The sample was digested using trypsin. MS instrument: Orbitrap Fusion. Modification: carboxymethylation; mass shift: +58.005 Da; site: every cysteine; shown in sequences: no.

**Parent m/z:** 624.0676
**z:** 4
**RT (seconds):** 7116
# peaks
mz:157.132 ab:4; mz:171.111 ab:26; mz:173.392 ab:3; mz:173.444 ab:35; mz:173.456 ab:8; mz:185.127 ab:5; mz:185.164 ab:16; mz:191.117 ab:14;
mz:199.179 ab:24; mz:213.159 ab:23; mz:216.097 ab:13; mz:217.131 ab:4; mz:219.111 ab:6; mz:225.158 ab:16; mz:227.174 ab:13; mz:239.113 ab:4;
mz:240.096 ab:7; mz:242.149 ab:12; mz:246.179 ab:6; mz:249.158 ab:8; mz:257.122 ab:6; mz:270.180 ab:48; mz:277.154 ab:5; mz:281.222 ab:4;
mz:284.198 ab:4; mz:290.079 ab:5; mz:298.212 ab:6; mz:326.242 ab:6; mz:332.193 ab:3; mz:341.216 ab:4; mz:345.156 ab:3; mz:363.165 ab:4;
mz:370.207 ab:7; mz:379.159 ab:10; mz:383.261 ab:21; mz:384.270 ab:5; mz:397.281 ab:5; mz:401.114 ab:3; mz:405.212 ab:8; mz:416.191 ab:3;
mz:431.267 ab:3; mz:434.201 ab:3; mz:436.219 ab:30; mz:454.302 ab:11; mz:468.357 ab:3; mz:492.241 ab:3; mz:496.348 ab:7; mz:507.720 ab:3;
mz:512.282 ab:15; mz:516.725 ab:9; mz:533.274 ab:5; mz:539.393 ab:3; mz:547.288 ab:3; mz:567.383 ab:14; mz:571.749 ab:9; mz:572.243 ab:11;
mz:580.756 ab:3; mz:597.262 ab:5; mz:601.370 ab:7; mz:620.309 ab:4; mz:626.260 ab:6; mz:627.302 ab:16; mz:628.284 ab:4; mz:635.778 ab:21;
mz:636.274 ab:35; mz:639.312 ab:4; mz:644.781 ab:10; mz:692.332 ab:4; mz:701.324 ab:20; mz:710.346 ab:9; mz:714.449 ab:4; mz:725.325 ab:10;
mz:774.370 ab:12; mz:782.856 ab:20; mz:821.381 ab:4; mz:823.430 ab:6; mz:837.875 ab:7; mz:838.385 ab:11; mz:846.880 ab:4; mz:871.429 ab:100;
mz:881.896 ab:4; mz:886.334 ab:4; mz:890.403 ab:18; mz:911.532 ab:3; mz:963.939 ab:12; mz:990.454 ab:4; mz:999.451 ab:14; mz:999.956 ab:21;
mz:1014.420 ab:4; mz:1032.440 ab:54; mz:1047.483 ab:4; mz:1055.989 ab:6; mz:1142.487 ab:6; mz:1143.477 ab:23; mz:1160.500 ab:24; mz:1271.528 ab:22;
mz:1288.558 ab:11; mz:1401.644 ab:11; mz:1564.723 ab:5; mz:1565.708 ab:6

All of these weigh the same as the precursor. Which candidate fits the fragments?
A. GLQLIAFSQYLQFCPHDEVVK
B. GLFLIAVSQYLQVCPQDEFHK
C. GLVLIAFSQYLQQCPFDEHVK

C, sequence GLVLIAFSQYLQQCPFDEHVK.

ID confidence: 0.99
Marked peaks:
ion	m/z
internal IA-CO	157.132
b_2	171.111
internal IA	185.127
internal LV-CO	185.164
internal AF-CO	191.117
internal LI-CO	199.179
internal LV	213.159
internal SQ	216.097
internal AF	219.111
internal LI	227.174
internal LQ	242.149
y_2	246.179
internal YL-CO	249.158
internal QQ	257.122
b_3	270.180
internal YL	277.154
internal QC	290.079
internal LIA	298.212
internal LVL	326.242
internal IAF	332.193
internal FSQ-H2O	345.156
internal FSQ	363.165
internal LQQ	370.207
internal SQY	379.159
b_4	383.261
internal VLIA	397.281
internal QYL	405.212
internal AFSQ	434.201
y_7 2+	436.219
internal SQYL	492.241
b_5	496.348
y_8-H2O 2+	507.720
y_4	512.282
y_8 2+	516.725
internal QYLQ	533.274
a_6	539.393
b_6	567.383
y_9-H2O 2+	571.749
y_9-NH3 2+	572.243
y_9 2+	580.756
y_5	627.302
y_10-H2O 2+	635.778
y_10-NH3 2+	636.274
y_10 2+	644.781
y_11 2+	701.324
b_7	714.449
internal PFDEHV	725.325
y_6	774.370
y_12 2+	782.856
y_13-H2O 2+	837.875
y_13-NH3 2+	838.385
y_13 2+	846.880
y_7	871.429
y_14-NH3 2+	881.896
y_14 2+	890.403
b_9-H2O	911.532
y_15 2+	963.939
y_16-H2O 2+	990.454
y_16 2+	999.451
y_16 2+ isotope	999.956
y_8-H2O	1014.420
y_8	1032.440
y_17-NH3 2+	1047.483
y_17 2+	1055.989
y_9-H2O	1142.487
y_9-NH3	1143.477
y_9	1160.500
y_10-NH3	1271.528
y_10	1288.558
y_11	1401.644
y_12	1564.723